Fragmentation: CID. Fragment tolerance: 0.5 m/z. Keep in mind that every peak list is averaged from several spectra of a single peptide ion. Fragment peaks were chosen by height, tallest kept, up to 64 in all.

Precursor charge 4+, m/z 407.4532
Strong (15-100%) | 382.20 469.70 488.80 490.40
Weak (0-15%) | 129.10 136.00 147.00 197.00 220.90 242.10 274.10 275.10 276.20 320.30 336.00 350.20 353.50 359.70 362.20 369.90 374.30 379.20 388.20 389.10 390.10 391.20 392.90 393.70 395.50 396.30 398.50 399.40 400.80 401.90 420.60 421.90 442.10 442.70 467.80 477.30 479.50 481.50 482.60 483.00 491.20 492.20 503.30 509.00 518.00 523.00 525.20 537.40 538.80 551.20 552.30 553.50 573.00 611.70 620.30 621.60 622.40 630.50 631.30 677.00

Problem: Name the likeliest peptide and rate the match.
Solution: YGFDADKHAAYIQK
Reliability: 0.99

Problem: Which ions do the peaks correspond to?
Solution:
y1 147.00
y10³⁺ 382.20
y3 388.20
b8²⁺ 467.80
y12³⁺ 469.70
b4 483.00
y13³⁺ 488.80
b9²⁺ 503.30
y9²⁺ 537.40
b10²⁺ 538.80
y4 551.20
y4 13C 552.30
b11²⁺ 620.30
y11²⁺ 630.50

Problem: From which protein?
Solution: Mannitol-1-phosphate 5-dehydrogenase (mtlD, P09424), residues 263 to 276.